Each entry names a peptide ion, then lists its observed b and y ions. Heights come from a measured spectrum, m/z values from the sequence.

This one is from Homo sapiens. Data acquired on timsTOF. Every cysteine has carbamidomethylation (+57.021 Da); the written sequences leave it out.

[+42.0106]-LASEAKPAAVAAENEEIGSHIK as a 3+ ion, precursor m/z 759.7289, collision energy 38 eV
734.3755 (100) = y14++,
1122.6154 (99) = b12,
490.7742 (74) = b10++,
1026.5215 (73) = y9,
1061.5424 (68) = y21++,
541.3093 (67) = y5,
1009.4949 (61) = b20++,
441.2400 (60) = b9++,
649.3228 (59) = y12++,
513.7643 (56) = y9++,
613.8042 (56) = y11++,
818.4205 (53) = y16++,
783.4359 (53) = y7,
526.2928 (52) = b11++,
882.4680 (52) = y17++,
484.2878 (51) = y4,
1026.0238 (48) = y20++,
578.2856 (46) = y10++,
982.5078 (46) = y19++,
917.9865 (44) = y18++,
397.2558 (43) = y3,
626.3326 (43) = b13++,
514.2507 (40) = b5,
683.3541 (40) = b14++,
810.4356 (39) = b8,
912.4785 (38) = y8,
314.1711 (36) = b3,
1155.5641 (33) = y10,
897.4494 (31) = b18++,
1251.6580 (31) = b13,
980.5411 (30) = b10,
1467.7438 (29) = y14,
1226.6012 (26) = y11,
747.8754 (26) = b15++,
370.2029 (25) = b7++,
642.3457 (25) = b6,
654.3933 (24) = y6,
881.4727 (23) = b9,
443.2137 (21) = b4,
1297.6383 (18) = y12,
1051.5782 (15) = b11

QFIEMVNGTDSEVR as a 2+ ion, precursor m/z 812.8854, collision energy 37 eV
605.2889 (100) = y5,
276.1343 (82) = b2,
389.2183 (81) = b3,
518.2609 (75) = b4,
274.1874 (74) = y2,
649.3014 (62) = b5,
490.2620 (55) = y4,
748.3698 (54) = b6,
706.3366 (53) = y6,
403.2299 (50) = y3

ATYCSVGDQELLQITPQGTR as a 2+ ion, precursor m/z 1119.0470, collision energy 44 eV
659.3471 (100) = y6,
276.1666 (78) = y2,
1465.6627 (75) = b13,
1224.5201 (58) = b11,
854.3349 (52) = b8,
682.2865 (51) = b6,
900.4897 (41) = y8,
583.2181 (40) = b5,
772.4312 (40) = y7,
558.2994 (38) = y5,
1013.5739 (32) = y9,
1555.8075 (26) = y14,
1578.7468 (24) = b14

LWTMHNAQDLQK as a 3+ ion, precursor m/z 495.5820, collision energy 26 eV
593.2877 (100) = y10++,
477.2436 (60) = y8++,
631.3409 (55) = y5,
392.1840 (46) = b6++,
686.3273 (41) = y11++,
669.8166 (40) = b11++,
542.7639 (37) = y9++,
300.1707 (30) = b2,
702.3781 (30) = y6,
953.4799 (25) = y8,
1097.4833 (24) = b9,
503.2824 (17) = y4,
1084.5204 (16) = y9,
669.3177 (14) = b5,
816.4210 (10) = y7

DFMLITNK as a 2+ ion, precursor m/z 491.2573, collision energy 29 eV
475.2875 (100) = y4,
588.3715 (74) = y5,
362.2034 (67) = y3,
719.4120 (63) = y6,
394.1431 (59) = b3,
721.3589 (50) = b6,
263.1026 (46) = b2,
866.4804 (44) = y7,
261.1557 (35) = y2,
507.2272 (34) = b4